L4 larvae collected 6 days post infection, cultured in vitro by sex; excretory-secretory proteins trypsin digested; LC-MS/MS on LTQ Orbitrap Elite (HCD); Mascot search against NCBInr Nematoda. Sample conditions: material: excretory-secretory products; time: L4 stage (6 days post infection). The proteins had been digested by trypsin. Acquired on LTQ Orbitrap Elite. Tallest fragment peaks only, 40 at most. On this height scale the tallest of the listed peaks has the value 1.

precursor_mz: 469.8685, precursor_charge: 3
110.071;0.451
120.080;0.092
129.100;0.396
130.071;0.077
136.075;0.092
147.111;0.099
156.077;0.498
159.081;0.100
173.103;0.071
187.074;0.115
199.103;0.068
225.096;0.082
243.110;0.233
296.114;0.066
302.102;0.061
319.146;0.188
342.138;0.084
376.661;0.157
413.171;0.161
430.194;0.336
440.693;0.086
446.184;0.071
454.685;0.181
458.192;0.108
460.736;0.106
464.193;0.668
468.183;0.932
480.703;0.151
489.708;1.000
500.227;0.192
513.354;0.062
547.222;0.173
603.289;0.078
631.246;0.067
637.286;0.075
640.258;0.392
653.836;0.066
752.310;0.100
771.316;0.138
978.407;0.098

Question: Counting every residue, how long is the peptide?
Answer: The peptide is 12 residues long.

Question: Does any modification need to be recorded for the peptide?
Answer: No modification to report.

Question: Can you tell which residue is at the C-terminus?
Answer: Residue: histidine (H).

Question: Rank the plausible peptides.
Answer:
- KGEDPEDHAWSH (99%)

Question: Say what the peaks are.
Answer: {"y1": 156.077, "y2": 243.110, "y4": 500.227, "y5": 637.286, "y5^2": 319.146, "y6": 752.310, "y6^2": 376.661, "y8": 978.407, "y8^2": 489.708, "y9^2": 547.222, "y11^2": 640.258, "b4": 430.194, "b7": 771.316, "y2-H2O": 225.096, "y8-H2O^2": 480.703, "y11-H2O^2": 631.246, "b4-NH3": 413.171, "precursor-NH3^3": 464.193, "Imm-H": 110.071}

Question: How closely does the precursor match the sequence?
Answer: The m/z should be 469.8690 in theory, so the error is -1.0 ppm.

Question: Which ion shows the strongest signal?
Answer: m/z 489.708 represents y8^2, namely the last 8 residues (PEDHAWSH), charge 2+.

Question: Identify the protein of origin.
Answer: Secreted protein (HPBE_LOCUS10656, A0A183FRZ5), residues 87 to 98; the same sequence is also encoded elsewhere (other genes: 1).